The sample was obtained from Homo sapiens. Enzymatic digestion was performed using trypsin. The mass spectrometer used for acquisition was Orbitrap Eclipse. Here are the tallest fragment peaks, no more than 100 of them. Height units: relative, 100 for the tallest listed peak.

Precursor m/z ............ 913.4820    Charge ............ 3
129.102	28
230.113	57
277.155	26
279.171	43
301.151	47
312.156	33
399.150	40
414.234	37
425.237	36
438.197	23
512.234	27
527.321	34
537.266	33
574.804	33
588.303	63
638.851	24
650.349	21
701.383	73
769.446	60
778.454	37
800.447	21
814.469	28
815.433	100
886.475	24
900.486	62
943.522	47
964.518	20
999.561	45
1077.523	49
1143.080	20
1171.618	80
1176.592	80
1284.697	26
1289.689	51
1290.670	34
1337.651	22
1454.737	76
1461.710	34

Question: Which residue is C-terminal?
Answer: Residue: phenylalanine (F).

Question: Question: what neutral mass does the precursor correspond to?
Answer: 2737.424 Da, obtained as 3 × (m/z − 1.00728).

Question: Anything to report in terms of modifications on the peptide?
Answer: None.

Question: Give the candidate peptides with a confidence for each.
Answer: TQAILLEMVGDLPDADIKPPENVLF
Certainty: high
Other possibilities: none found

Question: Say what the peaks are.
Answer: 230.113 b2, 279.171 y2, 301.151 b3, 399.150 int. PDAD, 414.234 b4, 438.197 int. PPEN, 512.234 int. PDADI, 527.321 b5, 537.266 int. PPENV, 650.349 int. PPENVL, 769.446 b7, 815.433 y7, 900.486 b8, 943.522 y8, 999.561 b9, 1171.618 b11, 1284.697 b12, 1454.737 y13

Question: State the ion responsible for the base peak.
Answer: The peak at m/z 815.433 belongs to y7, i.e. the last 7 residues (PPENVLF), charge 1+.